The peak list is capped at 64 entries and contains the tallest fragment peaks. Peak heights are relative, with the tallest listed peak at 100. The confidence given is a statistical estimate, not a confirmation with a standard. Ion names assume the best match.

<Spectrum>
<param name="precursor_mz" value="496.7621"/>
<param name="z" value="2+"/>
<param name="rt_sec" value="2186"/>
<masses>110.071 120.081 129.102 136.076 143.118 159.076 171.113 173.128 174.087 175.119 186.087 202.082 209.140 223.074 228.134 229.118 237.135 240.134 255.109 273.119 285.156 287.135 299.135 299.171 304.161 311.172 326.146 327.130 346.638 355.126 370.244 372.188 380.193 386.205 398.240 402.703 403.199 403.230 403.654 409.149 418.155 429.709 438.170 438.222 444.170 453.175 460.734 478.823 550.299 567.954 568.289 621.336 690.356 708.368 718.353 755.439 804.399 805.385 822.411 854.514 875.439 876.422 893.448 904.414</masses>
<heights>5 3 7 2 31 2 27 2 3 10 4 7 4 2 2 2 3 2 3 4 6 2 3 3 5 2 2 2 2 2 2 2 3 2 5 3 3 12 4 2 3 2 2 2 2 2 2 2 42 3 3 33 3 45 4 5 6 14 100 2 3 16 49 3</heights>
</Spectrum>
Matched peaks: 175.119 y1 +R, 304.161 y2 +E, 403.230 y3 +V, 550.299 y4 +F, 621.336 y5 +A, 311.172 y5^2, 708.368 y6 +S, 822.411 y7 +N, 893.448 y8 +A, 171.113 b2 +VA, 285.156 b3 +N, 372.188 b4 +S, 287.135 y2-NH3, 386.205 y3-NH3, 690.356 y6-H2O, 804.399 y7-H2O, 805.385 y7-NH3, 402.703 y7-H2O^2, 403.199 y7-NH3^2, 875.439 y8-H2O, 876.422 y8-NH3, 438.222 y8-H2O^2, 143.118 a2, 159.076 internal-SA, 174.087 internal-NS-CO, 186.087 internal-AN, 202.082 internal-NS, 229.118 internal-VE, 255.109 internal-ANS-H2O, 273.119 internal-ANS, 120.081 immonium F
Ranking:
1. VANSAFVER | confident, 99%
Mass error: +1.0 ppm; Explained intensity: 83%; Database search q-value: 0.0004; Observed mass: 991.510 Da; Residues the ladder does not order: none

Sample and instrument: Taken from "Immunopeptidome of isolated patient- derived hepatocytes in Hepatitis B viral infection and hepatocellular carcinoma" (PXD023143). Material from Homo sapiens was analysed. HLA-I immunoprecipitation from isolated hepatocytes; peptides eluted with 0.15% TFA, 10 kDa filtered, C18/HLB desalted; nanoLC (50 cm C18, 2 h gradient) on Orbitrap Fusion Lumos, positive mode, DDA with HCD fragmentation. Experimental condition: extract: HLA-I bound peptides (immunoprecipitation). Data were acquired on peptides that had not been treated with a protease. Note that the data were acquired on Orbitrap Fusion Lumos with HCD fragmentation.